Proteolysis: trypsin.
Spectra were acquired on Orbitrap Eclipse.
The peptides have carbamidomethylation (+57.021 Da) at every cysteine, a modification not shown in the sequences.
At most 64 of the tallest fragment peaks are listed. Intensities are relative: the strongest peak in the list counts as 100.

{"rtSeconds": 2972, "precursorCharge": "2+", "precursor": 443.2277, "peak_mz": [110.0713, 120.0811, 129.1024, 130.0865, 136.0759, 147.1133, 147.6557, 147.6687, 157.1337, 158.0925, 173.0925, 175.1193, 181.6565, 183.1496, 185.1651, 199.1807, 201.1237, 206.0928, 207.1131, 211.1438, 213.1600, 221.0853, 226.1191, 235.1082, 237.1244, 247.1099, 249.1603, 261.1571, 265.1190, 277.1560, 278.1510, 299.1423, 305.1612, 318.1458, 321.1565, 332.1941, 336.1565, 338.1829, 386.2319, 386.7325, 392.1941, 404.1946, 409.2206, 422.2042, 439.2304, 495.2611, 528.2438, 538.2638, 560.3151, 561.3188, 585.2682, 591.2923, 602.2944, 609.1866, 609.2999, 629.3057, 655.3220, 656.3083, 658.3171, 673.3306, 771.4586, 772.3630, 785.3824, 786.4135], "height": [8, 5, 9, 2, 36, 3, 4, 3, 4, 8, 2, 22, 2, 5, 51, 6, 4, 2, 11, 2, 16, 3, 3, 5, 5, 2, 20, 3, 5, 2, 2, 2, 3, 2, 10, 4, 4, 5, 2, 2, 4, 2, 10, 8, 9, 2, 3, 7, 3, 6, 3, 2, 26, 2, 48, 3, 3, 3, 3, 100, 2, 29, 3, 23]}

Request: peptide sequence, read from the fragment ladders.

The precursor is at m/z 443.2277, its charge is 2+, and its neutral mass is 884.441 Da.

y series, C-terminal end first, starting from the mass of water plus a proton (19.018):
y1 175.1193: +156.1015 = R
y3 409.2206: +234.1013 = a gap, perhaps A + Y, or F + S, or H + P
y4 538.2638: +129.0432 = E
y5 609.2999: +71.0361 = A
y6 772.3630: +163.0631 = Y
MH+ minus the last y ion: 113.09 = L/I

Putting the steps together: LYAE[234.1013 Da]R. This is not a full sequence. Read L as L or I.

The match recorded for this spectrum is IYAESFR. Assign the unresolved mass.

The gap of 234.1013 is SF, calculated 234.100.
The peptide's calculated mass is 884.439 Da.

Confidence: confident, 99%
Explained peaks: 120.0811 imm. F | 136.0759 imm. Y | 158.0925 y1-NH3+ | 175.1193 y1+ | 249.1603 a2+ | 277.1560 b2+ | 305.1612 y2-NH3+ | 392.1941 y3-NH3+ | 409.2206 y3+ | 538.2638 y4+ | 591.2923 y5-H2O+ | 609.2999 y5+ | 772.3630 y6+
Likely also present: VLAYTYR, charge 2, m/z 443.25; its peaks: 213.1600 b2+ | 338.1829 y2+ | 439.2304 y3+ | 602.2944 y4+ | 673.3306 y5+ | 786.4135 y6+